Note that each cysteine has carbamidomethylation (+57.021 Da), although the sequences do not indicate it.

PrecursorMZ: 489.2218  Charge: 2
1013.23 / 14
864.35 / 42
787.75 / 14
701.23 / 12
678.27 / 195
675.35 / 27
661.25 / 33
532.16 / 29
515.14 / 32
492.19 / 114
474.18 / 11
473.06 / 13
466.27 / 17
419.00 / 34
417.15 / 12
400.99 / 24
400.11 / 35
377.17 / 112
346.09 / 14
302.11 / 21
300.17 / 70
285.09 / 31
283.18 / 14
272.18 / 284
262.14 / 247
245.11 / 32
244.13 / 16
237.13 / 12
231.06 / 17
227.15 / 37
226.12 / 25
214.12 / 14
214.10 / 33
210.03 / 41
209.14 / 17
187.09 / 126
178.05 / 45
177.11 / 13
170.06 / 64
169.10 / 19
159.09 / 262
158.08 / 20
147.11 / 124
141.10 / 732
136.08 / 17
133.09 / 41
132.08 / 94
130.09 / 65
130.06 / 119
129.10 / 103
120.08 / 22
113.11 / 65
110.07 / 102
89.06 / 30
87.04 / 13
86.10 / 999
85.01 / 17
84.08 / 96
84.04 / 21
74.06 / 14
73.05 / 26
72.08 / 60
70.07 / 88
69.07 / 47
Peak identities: y1 +K at 147.11, y2 +D at 262.14, y3 +D at 377.17, y4 +D at 492.19, y5 +W at 678.27, y6 +W at 864.35, b2 +IW at 300.17, y1-H2O at 129.10, y1-NH3 at 130.09, y2-H2O at 244.13, y2-NH3 at 245.11, y4-H2O at 474.18, y5-NH3 at 661.25, a2 at 272.18, internal DD at 231.06, internal WD at 302.11, internal DDD at 346.09, internal WDDD at 532.16, immonium K-NH3 at 84.08, immonium L/I at 86.10, immonium W at 159.09
Putative peptide: IWWDDDK
Estimated probability: 99%
Formula: C46H60N10O14 | Explained intensity: 56% | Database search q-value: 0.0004 | Termini: one end was not made by the enzyme | Residues the ladder does not order: none

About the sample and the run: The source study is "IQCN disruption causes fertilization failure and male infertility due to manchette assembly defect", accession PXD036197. Derived from Mus musculus. Sample details: strain: C57BL/6J; material: testis; time: 8 weeks of age; extract: calmodulin immunoprecipitation eluate. Digestion of the proteins employed trypsin. The mass spectrometer used for acquisition was Q Exactive HF. Where isotope peaks gave a fragment's charge, it was converted to its singly charged m/z.